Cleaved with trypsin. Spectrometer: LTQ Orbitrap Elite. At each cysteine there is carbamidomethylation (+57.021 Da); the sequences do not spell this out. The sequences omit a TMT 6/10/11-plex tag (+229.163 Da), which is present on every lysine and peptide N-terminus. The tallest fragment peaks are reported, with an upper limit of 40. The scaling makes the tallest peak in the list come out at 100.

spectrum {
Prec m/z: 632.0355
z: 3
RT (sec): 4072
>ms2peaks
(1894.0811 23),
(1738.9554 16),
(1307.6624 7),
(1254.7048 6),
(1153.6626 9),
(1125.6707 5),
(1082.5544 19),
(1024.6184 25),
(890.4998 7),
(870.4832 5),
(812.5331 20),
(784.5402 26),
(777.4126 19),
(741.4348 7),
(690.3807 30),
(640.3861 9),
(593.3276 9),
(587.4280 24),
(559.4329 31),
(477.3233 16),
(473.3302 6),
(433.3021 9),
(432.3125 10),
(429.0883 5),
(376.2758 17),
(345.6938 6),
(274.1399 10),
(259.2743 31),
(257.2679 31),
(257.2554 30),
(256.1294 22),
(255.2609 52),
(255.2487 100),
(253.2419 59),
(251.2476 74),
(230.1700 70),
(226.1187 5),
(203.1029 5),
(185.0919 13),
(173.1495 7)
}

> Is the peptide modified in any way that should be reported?
No reportable modification.

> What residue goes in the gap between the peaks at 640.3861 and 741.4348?
The difference is 101.0487, which corresponds to threonine (T), residue mass 101.0477.

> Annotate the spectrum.
y1 at 376.2758, y2 at 477.3233, y3 at 640.3861, y4 at 741.4348, y5 at 870.4832, y7 at 1082.5544, y9 at 1307.6624, b1 at 587.4280, b3 at 812.5331, b5 at 1024.6184, b6 at 1153.6626, b7 at 1254.7048, a1 at 559.4329, a3 at 784.5402, a6 at 1125.6707, precursor at 1894.0811, tag ion at 230.1700

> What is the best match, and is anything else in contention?
KPQPDETYTK
Posterior probability: 99%
Not ruled out: none

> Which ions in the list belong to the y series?
y1, y2, y3, y4, y5, y7 and y9.